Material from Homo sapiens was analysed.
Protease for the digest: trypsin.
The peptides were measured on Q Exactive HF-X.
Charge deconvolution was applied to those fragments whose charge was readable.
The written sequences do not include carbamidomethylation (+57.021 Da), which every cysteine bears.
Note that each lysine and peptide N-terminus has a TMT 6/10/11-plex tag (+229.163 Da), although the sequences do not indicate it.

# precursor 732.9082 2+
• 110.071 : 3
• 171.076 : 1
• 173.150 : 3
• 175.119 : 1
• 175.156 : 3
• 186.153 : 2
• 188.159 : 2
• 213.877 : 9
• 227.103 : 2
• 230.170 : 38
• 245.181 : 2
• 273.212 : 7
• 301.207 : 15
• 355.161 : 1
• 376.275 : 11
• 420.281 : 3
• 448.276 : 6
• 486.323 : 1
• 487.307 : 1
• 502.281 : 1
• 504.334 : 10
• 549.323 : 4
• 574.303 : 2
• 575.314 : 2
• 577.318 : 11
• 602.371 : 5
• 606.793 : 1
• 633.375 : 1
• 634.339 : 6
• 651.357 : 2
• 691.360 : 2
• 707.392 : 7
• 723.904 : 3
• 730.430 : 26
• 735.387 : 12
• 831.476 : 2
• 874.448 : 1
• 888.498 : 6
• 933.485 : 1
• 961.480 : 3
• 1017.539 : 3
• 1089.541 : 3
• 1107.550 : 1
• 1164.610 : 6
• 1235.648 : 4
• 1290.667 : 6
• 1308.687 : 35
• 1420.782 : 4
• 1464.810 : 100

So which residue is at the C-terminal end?
K (lysine).

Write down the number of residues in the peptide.
Residues: 9.

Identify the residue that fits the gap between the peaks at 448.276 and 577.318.
The gap comes to 129.042. The residue that fits is glutamate (E), residue mass 129.043.

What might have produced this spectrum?
AFEGTPEQK, 99%

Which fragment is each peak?
cleaved tag = 230.170, a1 = 273.212, b1 = 301.207, int. PEQ = 355.161, y1 = 376.275, a2 = 420.281, b2 = 448.276, y2-H2O = 486.323, y2-NH3 = 487.307, y2 = 504.334, a3 = 549.323, b3 = 577.318, y3 = 633.375, b4 = 634.339, a5 = 707.392, precursor-H2O++ = 723.904, y4 = 730.430, b5 = 735.387, y5 = 831.476, y6 = 888.498, a7 = 933.485, b7 = 961.480, y7 = 1017.539, b8 = 1089.541, y8 = 1164.610, precursor = 1464.810

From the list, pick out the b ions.
b1, b2, b3, b4, b5, b7 and b8.

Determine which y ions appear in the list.
y1, y2, y3, y4, y5, y6, y7 and y8.